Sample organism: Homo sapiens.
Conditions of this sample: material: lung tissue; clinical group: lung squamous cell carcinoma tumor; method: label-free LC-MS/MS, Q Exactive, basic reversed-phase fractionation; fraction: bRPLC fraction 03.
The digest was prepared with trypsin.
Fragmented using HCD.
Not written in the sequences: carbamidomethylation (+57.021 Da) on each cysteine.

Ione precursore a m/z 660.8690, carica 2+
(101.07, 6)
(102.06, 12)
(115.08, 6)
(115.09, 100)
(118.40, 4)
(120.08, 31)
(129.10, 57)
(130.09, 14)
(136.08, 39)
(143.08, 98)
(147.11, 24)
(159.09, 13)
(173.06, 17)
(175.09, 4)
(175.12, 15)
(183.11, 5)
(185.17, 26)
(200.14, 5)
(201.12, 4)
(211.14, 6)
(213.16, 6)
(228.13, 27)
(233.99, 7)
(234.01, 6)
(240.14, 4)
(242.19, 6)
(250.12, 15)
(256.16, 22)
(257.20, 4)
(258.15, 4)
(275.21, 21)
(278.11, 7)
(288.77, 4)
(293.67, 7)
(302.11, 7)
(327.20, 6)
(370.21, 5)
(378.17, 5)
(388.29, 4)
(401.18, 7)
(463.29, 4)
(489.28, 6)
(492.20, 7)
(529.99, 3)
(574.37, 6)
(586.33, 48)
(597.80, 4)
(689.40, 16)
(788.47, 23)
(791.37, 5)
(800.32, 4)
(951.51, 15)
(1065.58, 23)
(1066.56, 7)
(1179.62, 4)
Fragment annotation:
ion	m/z
a1+	115.09
y1-H2O+	129.10
y1-NH3+	130.09
Imm-Y	136.08
b1+	143.08
y1+	147.11
Imm-W	159.09
int. LN-CO	200.14
int. LN	228.13
int. IK	242.19
int. NY-CO	250.12
b2+	256.16
y2-H2O+	257.20
y2+	275.21
int. NY	278.11
int. DW	302.11
b3+	370.21
y3+	388.29
int. VDW	401.18
int. NYVD	492.20
y4+	574.37
y5+	689.40
y6+	788.47
y8+	1065.58
Putative peptide: (carb)-VLNYVDWIKK (firm, 99%)
Modified residues: carbamylation on the N-terminus | Formula: C63H97N15O16 | Mass error: -0.2 ppm | Taxon: Homo sapiens